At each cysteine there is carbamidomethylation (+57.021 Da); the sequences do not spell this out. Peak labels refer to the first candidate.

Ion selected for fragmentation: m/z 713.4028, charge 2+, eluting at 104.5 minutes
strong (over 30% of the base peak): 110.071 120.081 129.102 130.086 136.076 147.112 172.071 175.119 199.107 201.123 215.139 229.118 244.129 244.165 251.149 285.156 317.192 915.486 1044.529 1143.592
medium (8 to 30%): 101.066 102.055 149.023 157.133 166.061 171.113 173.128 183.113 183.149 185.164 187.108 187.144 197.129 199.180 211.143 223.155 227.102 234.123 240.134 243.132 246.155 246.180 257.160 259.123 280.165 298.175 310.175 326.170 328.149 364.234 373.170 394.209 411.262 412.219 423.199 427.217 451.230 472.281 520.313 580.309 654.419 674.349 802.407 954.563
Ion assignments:
| m/z | ion |
|---|---|
| 102.06 | imm. E |
| 129.10 | y(1)-H2O |
| 130.09 | y(1)-NH3 |
| 147.11 | y(1) |
| 244.13 | b(3) |
| 244.17 | y(2) |
| 373.17 | b(4) |
| 654.42 | y(6) |
| 954.56 | y(9) |
Interpretation: SGVEVSVNPSLIPK
How sure: 0.90
Alternatives: none found
Calculated mass: 1424.7875 Da | Precursor mass error: +2.5 ppm | Intensity explained: 21% | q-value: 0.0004 | Residues the ladder does not order: S1-V3, S6-N8, P9-I12
Further peaks fit a co-eluting peptide: GNIVELQLEDAAR/2 at m/z 714.38, with b(2) 172.07, y(1) 175.12, y(2) 246.16, b(3) 285.16, y(3) 317.19, y(6) 674.35, y(7) 802.41, y(8) 915.49, y(9) 1044.53, y(10) 1143.59

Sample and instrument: organism=Schistosoma mansoni. Sample details: material: male head; time: adult, 45 days after mouse infection; sex: male. Digested with trypsin.